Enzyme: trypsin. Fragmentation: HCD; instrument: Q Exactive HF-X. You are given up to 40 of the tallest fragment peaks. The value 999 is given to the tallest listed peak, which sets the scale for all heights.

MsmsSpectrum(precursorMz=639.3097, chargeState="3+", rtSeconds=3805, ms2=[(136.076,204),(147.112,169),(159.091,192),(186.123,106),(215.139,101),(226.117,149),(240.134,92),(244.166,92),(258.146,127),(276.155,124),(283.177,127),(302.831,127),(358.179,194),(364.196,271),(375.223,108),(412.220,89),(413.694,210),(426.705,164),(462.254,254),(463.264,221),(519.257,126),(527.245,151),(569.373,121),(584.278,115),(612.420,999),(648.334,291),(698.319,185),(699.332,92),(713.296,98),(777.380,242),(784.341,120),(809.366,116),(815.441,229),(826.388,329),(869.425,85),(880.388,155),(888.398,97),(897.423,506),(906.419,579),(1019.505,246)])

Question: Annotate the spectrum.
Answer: 147.112 y1; 276.155 y2; 375.223 y3; 462.254 y4; 648.334 y5; 777.380 y6; 906.419 y7; 1019.505 y8; 584.278 b5; 698.319 b6; 826.388 b7; 413.694 b7 2+; 897.423 b8; 258.146 y2-H2O; 888.398 y7-H2O; 809.366 b7-NH3; 880.388 b8-NH3; 869.425 a8; 159.091 immonium W

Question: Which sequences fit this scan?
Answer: LGEHFNQAIEEWSVEK [99%]

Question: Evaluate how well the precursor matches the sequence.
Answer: The calculated value is m/z 639.3110, and the resulting error is -2.0 ppm.

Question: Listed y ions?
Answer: y1, y2, y3, y4, y5, y6, y7 and y8.